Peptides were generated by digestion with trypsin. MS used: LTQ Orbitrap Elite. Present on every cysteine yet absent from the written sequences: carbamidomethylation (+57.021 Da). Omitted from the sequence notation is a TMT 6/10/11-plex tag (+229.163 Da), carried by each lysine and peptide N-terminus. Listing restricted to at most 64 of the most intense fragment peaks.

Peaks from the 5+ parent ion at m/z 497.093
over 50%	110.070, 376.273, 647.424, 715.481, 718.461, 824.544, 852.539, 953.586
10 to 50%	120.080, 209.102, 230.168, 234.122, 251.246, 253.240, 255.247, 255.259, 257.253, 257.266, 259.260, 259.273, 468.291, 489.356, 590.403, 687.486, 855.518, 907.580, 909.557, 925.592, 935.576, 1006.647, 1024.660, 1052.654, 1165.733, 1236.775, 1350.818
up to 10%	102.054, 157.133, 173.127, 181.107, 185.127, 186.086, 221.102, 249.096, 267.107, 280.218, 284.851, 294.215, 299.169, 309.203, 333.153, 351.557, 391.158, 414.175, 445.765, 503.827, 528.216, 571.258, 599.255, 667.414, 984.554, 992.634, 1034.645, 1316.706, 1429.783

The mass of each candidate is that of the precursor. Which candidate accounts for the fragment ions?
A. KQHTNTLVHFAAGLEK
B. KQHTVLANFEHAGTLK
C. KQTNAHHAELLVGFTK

KQHTVLANFEHAGTLK, option B. b and y ions with a match: 6 for A, 19 for B and 5 for C.

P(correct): 99%
Fragment ions: 102.054 = imm E, 110.070 = imm H, 120.080 = imm F, 157.133 = int(LA-28), 181.107 = int(HA-28), 185.127 = int(LA), 186.086 = int(AN), 209.102 = int(HA), 230.168 = tag ion, 249.096 = int(EH-18), 267.107 = int(EH), 284.851 = b3^3, 294.215 = b1^2, 299.169 = int(LAN), 333.153 = int(ANF), 351.557 = b5^3, 376.273 = y1, 391.158 = int(NFE), 414.175 = int(FEH), 468.291 = b4-18^2, 489.356 = y2, 528.216 = int(NFEH), 590.403 = y3, 647.424 = y4, 687.486 = a2, 715.481 = b2, 718.461 = y5, 824.544 = a3, 852.539 = b3, 855.518 = y6, 925.592 = a4, 935.576 = b4-18, 953.586 = b4, 984.554 = y7, 1024.660 = a5, 1034.645 = b5-18, 1052.654 = b5, 1165.733 = b6, 1236.775 = b7, 1316.706 = y10, 1350.818 = b8, 1429.783 = y11